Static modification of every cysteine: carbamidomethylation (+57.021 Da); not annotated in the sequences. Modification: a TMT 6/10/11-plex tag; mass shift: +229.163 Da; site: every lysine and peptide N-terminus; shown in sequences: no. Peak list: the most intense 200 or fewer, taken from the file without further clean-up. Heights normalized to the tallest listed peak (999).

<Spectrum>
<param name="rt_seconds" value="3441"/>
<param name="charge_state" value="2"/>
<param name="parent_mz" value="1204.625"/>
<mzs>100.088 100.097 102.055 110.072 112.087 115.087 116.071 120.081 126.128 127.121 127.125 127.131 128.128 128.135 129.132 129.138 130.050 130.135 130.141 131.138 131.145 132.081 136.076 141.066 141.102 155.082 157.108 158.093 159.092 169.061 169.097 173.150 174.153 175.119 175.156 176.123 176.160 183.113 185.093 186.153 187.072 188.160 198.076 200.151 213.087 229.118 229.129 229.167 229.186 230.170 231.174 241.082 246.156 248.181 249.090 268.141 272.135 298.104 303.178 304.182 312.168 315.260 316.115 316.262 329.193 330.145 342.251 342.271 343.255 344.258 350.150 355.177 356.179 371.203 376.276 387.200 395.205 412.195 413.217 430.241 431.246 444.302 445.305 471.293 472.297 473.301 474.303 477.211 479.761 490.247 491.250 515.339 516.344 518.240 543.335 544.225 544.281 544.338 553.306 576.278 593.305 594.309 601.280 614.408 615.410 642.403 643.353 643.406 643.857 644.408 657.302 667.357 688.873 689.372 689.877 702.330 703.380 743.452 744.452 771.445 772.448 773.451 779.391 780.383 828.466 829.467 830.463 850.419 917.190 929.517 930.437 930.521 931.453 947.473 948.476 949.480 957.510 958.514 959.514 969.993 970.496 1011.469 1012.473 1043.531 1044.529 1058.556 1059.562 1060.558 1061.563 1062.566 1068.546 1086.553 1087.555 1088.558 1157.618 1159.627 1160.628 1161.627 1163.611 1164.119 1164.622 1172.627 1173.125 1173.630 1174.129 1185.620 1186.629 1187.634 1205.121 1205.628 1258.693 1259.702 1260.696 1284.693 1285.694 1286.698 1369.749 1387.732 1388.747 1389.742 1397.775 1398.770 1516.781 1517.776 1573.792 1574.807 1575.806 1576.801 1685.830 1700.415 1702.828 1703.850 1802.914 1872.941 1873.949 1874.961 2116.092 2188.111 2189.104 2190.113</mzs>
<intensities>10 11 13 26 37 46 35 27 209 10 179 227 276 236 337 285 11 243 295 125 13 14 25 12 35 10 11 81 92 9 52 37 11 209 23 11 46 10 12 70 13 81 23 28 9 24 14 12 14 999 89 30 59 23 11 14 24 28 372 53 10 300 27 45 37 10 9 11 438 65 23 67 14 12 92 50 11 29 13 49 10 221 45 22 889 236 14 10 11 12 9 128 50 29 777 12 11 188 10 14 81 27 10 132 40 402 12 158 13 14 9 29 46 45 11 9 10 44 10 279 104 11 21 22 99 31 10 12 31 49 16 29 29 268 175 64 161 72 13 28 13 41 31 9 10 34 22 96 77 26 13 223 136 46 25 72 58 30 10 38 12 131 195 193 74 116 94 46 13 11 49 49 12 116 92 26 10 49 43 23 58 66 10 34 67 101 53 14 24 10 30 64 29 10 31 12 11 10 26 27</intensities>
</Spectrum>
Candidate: LEAVEGEEVVLPAWYTM(ox)AR
Estimated confidence: very strong
Next best: n/a
Calculated monoisotopic mass: 2407.2296 Da
Bond coverage: 14 of 18
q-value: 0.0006
Protein: Endothelial cell-selective adhesion molecule (Esam, Q925F2)
Species: Mus musculus
Neutral mass: 2407.235 Da
Fragment ions:
ion	m/z
y_1	175.12
y_2	246.16
y_5	657.30
y_8	1011.47
b_1	343.26
b_2	472.30
b_3	543.34
b_4	642.40
b_5	771.45
b_6	828.47
b_7	957.51
b_8	1086.55
b_9	1185.62
b_10	1284.69
b_11	1397.78
y_1-H2O	157.11
y_1-NH3	158.09
y_2-NH3	229.13
y_3-CH4SO	329.19
y_4-CH4SO	430.24
y_4-NH3	477.21
y_5-CH4SO	593.31
y_7-CH4SO	850.42
y_8-CH4SO	947.47
y_9-CH4SO	1060.56
y_10-CH4SO	1159.63
y_11-CH4SO	1258.69
y_12-CH4SO	1387.73
y_13-CH4SO	1516.78
y_14-CH4SO	1573.79
y_17-CH4SO	1872.94
b_8-H2O	1068.55
a_1	315.26
a_2	444.30
a_3	515.34
a_4	614.41
a_5	743.45
a_7	929.52
a_8	1058.56
precursor-CH4SO 2+	1172.63
internal PA-CO	141.10
internal EG-H2O	169.06
internal PA	169.10
internal EG	187.07
internal VE	229.12
internal TM(ox)	249.09
internal EGE-H2O	298.10
internal EGE	316.12
internal WY	350.15
internal PAW	355.18
internal PAWY	518.24
Imm-E	102.06
Imm-R-NH3	112.09
Imm-Y	136.08
Imm-W	159.09
tag ion	230.17
reporter ion	126.13
reporter ion	127.12
reporter ion	127.13
reporter ion	127.13
reporter ion	128.13
reporter ion	128.14
reporter ion	129.13
reporter ion	129.14
reporter ion	130.14
reporter ion	130.14
reporter ion	131.14
reporter ion	131.15
y_1 13C	176.12
tag ion 13C	231.17
a_1 13C	316.26
b_1 13C	344.26
internal PAW 13C	356.18
y_4-CH4SO 13C	431.25
a_2 13C	445.31
b_2 13C	473.30
b_2 13C2	474.30
a_3 13C	516.34
b_3 13C	544.34
y_5-CH4SO 13C	594.31
a_4 13C	615.41
b_4 13C	643.41
b_4 13C2	644.41
a_5 13C	744.45
b_5 13C	772.45
b_5 13C2	773.45
b_6 13C	829.47
a_7 13C	930.52
y_8-CH4SO 13C	948.48
y_8-CH4SO 13C2	949.48
b_7 13C	958.51
b_7 13C2	959.51
y_8 13C	1012.47
a_8 13C	1059.56
y_9-CH4SO 13C	1061.56
y_9-CH4SO 13C2	1062.57
b_8 13C	1087.56
b_8 13C2	1088.56
y_10-CH4SO 13C	1160.63
y_10-CH4SO 13C2	1161.63
precursor-CH4SO 2+ 13C	1173.13
precursor-CH4SO 2+ 13C2	1173.63
precursor-CH4SO 2+ 13C3	1174.13
b_9 13C	1186.63
b_9 13C2	1187.63
y_11-CH4SO 13C	1259.70
y_11-CH4SO 13C2	1260.70
b_10 13C	1285.69
b_10 13C2	1286.70
y_12-CH4SO 13C	1388.75
y_12-CH4SO 13C2	1389.74
b_11 13C	1398.77
y_14-CH4SO 13C	1574.81
y_14-CH4SO 13C2	1575.81
y_14-CH4SO 13C3	1576.80

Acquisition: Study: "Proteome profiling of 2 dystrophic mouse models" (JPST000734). The origin of the sample is Mus musculus. Recorded for this sample: strain: C57BL/6 background; material: tibialis anterior muscle; health: mixed: healthy and Duchenne muscular dystrophy models; multiplexed genotypes: wild type, mdx, mdx52 (3 mice each); fraction: IEF fraction 23. The proteins underwent trypsin digestion. The mass spectrometer used was Q Exactive, with HCD as the fragmentation method.